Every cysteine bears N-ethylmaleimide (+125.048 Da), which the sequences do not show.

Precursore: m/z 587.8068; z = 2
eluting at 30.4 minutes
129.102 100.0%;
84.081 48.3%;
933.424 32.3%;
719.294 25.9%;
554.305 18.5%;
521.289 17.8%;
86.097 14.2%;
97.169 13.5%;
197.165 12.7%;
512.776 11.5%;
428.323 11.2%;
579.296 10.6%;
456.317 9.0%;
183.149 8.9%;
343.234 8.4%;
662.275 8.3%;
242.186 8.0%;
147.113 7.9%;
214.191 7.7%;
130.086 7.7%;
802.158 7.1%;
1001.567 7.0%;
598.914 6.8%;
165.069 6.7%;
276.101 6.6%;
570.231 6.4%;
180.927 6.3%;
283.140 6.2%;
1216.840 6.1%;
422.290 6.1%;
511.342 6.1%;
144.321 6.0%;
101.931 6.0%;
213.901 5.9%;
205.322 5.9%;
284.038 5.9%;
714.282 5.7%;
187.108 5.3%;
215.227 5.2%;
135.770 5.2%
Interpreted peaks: [(662.28, "y7"), (719.29, "y8 +G"), (933.42, "y10 +TI"), (242.19, "b2 +KI"), (343.23, "b3 +T"), (456.32, "b4 +I"), (521.29, "b11++"), (512.78, "b11-NH3++"), (214.19, "a2"), (428.32, "a4"), (579.30, "precursor-NH3++"), (84.08, "imm. K-NH3"), (86.10, "imm. L/I")]
Call: KITIGGGGNKDD [90%]
Calculated mass: 1173.5990 Da; Mass error: +0.1 ppm; Bonds covered: 5 of 11; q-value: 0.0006; Protein's organism: Drosophila melanogaster; Precursor neutral mass: 1173.599 Da

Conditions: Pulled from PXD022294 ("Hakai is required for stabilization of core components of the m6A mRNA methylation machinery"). Sample from Drosophila melanogaster. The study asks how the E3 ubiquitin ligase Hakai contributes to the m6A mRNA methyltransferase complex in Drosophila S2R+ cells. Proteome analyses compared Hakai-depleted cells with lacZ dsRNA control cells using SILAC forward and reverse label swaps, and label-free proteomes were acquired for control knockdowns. The sample: strain: S2R+; material: cells; genotype: control knockdown (lacZ dsRNA). Enzyme used for proteolysis: trypsin. Acquisition details: instrument Q Exactive Plus, fragmentation HCD.